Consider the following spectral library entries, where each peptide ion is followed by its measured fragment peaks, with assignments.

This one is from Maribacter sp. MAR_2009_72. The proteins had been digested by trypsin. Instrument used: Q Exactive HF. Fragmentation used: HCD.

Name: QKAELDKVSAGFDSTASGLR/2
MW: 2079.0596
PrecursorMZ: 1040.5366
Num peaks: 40
175.119 4 y1
213.369 4
213.388 3
239.150 5 b2-H2O
240.134 4 b2-NH3
328.197 4 b3
440.214 3 b4-NH3
457.239 3 b4
552.316 4 b5-H2O
553.300 5 b5-NH3
667.341 5 b6-H2O
668.326 5 b6-NH3
685.350 5 b6
691.371 21 y7
796.417 5 b7-NH3
806.404 3 y8
813.442 5 b7
876.923 3
877.465 4
894.505 5 b8-H2O
895.490 11 b8-NH3
912.479 8
912.949 4
1010.491 13 y10
1022.535 3
1023.004 8
1023.519 5
1031.530 33 precursor-H2O^2+
1032.023 100 precursor-NH3^2+
1070.568 3 b10
1081.529 8 y11
1168.553 42 y12
1194.641 7
1267.628 22 y13
1395.716 15 y14
1510.747 13 y15
1623.848 5 y16
1624.813 5
1752.871 6 y17
1823.905 4 y18
Match probability: 99%

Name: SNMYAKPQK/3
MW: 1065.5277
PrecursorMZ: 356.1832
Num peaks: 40
84.081 100 immonium K-NH3
86.097 20
104.053 19 immonium M
110.071 37
115.050 12
129.102 58 y1-H2O
130.086 10 y1-NH3
132.080 16
136.075 21 immonium Y
147.113 11 y1
157.060 13
158.060 10
159.091 36
170.060 21
175.119 9
185.055 9 b2-NH3
200.139 9
201.123 10
202.082 14 b2
226.119 13
229.064 16
234.637 10
258.143 13 y2-NH3
266.124 13
267.115 15
272.175 23
275.171 12 y2
331.208 26
347.686 35
350.201 15
367.713 13 y6^2+
372.224 45 y3
412.231 24
460.257 9 internal-YAKP
468.266 21
481.740 19 y8-NH3^2+
525.315 18
571.355 19 y5
596.325 10
734.424 15 y6
Match probability: 99%

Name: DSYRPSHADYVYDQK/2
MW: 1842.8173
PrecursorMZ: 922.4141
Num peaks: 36
129.102 24 y1-H2O
130.086 18 y1-NH3
136.075 13 immonium Y
186.274 14
198.823 16
213.367 25
213.389 26
230.215 12
257.160 45 y2-H2O
258.144 79 y2-NH3
275.171 79 y2
279.098 17 internal-DY
304.100 22
313.963 12
390.196 34 y3
515.220 53 b9^2+
522.232 22 b4
553.257 62 y4
582.750 23
596.753 70 b10^2+
632.290 21
646.282 39 b11^2+
652.325 17 y5
785.325 65 b13^2+
790.866 13
794.348 15
815.387 37 y6
849.364 22 b14^2+
865.398 55
913.404 21 precursor-H2O^2+
913.903 62 precursor-NH3^2+
1029.430 87 b9
1192.476 26 b10
1291.563 56 b11
1454.640 29 b12
1569.654 100 b13
Match probability: 99%

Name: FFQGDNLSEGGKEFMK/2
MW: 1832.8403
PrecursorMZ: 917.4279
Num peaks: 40
129.102 16 y1-H2O
130.086 7 y1-NH3
147.113 19 y1
267.149 49 a2
276.133 10 internal-FQ
278.152 13 y2
295.144 19 b2
304.081 6
398.128 6
423.201 10 b3
425.221 14 y3
471.189 9
511.216 12
554.262 13 y4
567.385 18
650.297 7
739.375 6 y6
753.329 7
761.351 18 y14-H2O^2+
761.844 27 y14-NH3^2+
763.910 41
770.357 12 y14^2+
795.907 100
822.374 7 b7
843.895 13 y15^2+
866.368 8
908.923 13 precursor-NH3^2+
925.442 18 y8
1012.476 63 y9
1024.432 13
1033.506 9
1120.618 17
1125.563 15 y10
1146.589 8
1239.600 23 y11
1354.639 10 y12
1393.626 7 y13-H2O
1411.648 52 y13
1522.686 12 y14-NH3
1539.696 11 y14
Match probability: 99%

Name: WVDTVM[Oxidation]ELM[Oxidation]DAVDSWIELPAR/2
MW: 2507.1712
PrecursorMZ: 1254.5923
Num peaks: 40
175.119 16 y1
241.134 5
258.160 16 a2
277.085 6 internal-M[Oxidation]E
286.155 14 b2
298.140 10 internal-VDT-H2O
316.150 6 internal-VDT
326.181 6 y3-NH3
343.209 100 y3
384.154 5
390.169 5 internal-M[Oxidation]EL
401.182 10 b3
456.293 41 y4
463.184 6 internal-DTVM[Oxidation]
484.218 10 b4-H2O
502.229 12 b4
573.299 5
583.287 7 b5-H2O
585.336 37 y5
601.298 6 b5
698.421 25 y6
884.497 15 y7
971.531 38 y8
990.460 5 b8
1086.558 47 y9
1185.627 26 y10
1256.666 27 y11
1371.692 32 y12
1454.725 27 y13-CH4SO
1518.729 28 y13
1567.814 17 y14-CH4SO
1631.813 19 y14
1696.859 13 y15-CH4SO
1760.859 16 y15
1779.902 11
1780.877 7
1843.898 24 y16-CH4SO
1844.876 15
1907.895 17 y16
1908.865 11
Match probability: 99%